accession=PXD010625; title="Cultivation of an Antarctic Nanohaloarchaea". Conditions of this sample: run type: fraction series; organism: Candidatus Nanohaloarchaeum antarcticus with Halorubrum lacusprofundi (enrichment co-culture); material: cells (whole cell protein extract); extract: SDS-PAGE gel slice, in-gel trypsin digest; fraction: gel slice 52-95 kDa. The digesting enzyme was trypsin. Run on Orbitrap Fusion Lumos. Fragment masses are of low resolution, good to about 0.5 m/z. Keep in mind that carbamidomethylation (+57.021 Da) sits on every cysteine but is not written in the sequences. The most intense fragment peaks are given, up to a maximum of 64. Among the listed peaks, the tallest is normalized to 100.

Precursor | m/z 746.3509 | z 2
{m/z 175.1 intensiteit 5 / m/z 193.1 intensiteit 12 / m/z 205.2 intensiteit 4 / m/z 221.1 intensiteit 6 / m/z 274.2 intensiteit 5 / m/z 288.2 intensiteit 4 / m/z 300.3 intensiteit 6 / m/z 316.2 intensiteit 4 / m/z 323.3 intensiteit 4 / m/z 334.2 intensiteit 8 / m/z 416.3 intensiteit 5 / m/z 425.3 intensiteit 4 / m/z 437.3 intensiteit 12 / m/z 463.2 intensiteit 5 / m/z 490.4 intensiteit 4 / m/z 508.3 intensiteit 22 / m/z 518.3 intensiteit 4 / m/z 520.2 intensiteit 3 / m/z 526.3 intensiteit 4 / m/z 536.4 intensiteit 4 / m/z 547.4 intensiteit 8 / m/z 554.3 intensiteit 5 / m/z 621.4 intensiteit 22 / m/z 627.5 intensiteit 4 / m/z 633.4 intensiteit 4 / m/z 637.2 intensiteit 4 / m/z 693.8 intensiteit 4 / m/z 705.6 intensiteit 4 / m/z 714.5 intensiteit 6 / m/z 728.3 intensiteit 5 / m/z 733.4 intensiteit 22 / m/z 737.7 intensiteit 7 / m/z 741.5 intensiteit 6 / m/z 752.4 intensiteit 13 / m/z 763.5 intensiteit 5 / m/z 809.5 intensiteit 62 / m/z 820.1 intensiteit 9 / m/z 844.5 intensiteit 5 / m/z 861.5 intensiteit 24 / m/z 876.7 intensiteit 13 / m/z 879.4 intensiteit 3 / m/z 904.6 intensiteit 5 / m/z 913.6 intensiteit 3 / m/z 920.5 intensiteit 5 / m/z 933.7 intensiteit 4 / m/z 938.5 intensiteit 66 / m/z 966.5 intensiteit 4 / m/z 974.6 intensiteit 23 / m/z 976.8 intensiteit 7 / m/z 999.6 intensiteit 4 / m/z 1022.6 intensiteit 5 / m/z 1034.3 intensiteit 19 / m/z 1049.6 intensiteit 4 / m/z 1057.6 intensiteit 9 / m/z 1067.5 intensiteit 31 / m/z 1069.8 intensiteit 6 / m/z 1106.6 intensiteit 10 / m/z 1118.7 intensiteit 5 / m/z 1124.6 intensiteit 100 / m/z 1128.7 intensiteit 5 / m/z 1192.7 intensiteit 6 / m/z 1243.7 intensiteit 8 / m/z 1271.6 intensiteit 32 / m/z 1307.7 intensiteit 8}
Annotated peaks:
175.1 → y1 +R
274.2 → y2 +V
437.3 → y3 +Y
508.3 → y4 +A
621.4 → y5 +L
752.4 → y6 +M
809.5 → y7 +G
938.5 → y8 +E
1067.5 → y9 +E
1124.6 → y10 +G
1271.6 → y11 +F
221.1 → b2 +GY
425.3 → b4 +FG
554.3 → b5 +E
490.4 → y4-H2O
920.5 → y8-H2O
1049.6 → y9-H2O
1106.6 → y10-H2O
536.4 → b5-H2O
966.5 → b9-H2O
193.1 → a2
526.3 → a5
Peptide: GYFGEEGMLAYVR
Chance of being right: 0.99
PTMs: none; Formula: C68H98N16O20S; Precursor mass error: +0.6 ppm; Share of listed intensity explained: 59%; Bonds covered: 11 of 12; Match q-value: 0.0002; Precursor neutral mass: 1490.687 Da; Order not fixed by the main ion series: G1-Y2